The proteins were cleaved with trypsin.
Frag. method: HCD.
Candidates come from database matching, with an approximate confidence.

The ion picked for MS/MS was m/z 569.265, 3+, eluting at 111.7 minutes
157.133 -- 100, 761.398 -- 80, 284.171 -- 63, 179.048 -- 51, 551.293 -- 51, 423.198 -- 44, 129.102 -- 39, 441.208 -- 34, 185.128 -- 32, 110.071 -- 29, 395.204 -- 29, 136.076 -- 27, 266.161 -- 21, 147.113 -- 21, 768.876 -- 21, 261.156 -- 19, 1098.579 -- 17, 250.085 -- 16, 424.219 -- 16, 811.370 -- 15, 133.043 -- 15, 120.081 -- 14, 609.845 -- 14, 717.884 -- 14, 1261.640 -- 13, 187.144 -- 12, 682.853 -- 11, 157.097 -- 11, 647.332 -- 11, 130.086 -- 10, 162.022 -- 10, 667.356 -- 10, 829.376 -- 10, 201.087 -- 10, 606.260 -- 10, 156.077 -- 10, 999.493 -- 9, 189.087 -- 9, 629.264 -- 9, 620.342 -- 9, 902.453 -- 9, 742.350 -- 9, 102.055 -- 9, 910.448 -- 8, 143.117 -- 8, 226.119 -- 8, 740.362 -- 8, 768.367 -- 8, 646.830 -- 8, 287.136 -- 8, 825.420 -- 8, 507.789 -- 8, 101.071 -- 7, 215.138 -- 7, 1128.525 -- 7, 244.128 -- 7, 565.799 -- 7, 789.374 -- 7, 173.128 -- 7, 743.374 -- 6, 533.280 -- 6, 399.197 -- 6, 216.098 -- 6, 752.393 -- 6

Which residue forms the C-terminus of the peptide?
C = cysteine.

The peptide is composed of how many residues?
Length: 15 residues.

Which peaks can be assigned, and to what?
y1 179.048, y2 250.085, b5 629.264, b6 742.350, b7 829.376, b9 999.493, b10 1128.525, b7-18 811.370, b8-18 910.448, immonium Q 101.071, immonium E 102.055, immonium H 110.071, immonium C(cam) 133.043, immonium Y 136.076

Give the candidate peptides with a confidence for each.
AYHEQLSVAEITNAC[+57.0215]
Assignment confidence: 0.99

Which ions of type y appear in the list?
y1 and y2.